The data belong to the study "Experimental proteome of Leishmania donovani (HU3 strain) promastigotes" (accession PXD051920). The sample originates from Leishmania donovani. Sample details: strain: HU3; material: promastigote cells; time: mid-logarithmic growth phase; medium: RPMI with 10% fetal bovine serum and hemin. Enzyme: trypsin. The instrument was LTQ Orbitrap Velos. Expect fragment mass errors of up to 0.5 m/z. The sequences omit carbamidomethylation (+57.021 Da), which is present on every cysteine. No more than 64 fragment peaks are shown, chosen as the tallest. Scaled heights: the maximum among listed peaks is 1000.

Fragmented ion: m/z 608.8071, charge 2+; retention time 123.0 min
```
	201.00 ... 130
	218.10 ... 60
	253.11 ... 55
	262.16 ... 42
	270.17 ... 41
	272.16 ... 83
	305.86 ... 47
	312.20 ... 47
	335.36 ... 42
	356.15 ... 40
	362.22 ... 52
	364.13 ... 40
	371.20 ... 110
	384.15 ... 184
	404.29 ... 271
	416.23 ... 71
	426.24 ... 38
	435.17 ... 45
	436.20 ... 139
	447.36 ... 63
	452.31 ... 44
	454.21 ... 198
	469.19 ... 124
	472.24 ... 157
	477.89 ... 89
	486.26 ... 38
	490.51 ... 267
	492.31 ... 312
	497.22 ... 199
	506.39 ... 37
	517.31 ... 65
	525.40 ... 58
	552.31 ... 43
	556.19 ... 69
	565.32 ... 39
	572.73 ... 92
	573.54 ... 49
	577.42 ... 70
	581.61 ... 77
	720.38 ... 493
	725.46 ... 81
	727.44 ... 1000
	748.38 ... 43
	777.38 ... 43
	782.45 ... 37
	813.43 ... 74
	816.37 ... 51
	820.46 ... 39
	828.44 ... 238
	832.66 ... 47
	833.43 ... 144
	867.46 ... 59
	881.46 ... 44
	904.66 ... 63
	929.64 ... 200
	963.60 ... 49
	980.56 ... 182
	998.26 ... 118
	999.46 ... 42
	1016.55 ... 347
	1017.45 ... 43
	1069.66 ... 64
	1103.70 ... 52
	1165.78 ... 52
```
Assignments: y2 +PR 272.16, y3 +Y 435.17, y4 +G 492.31, y6 +LD 720.38, y7 +I 833.43, b3 +YGY 384.15, b4 +I 497.22, b6 +LD 725.46, b7 +G 782.45, y7-NH3 816.37, a3 356.15, a4 469.19
Possible sequences:
#1 YGYILDGYPR 0.99
Modified residues: none | Calculated monoisotopic mass: 1215.5924 Da | Share of listed intensity explained: 25% | Backbone bonds with an ion: 5 of 9 | Precursor neutral mass: 1215.600 Da | Order taken from the database: Y1-Y3, L5-D6, P9-R10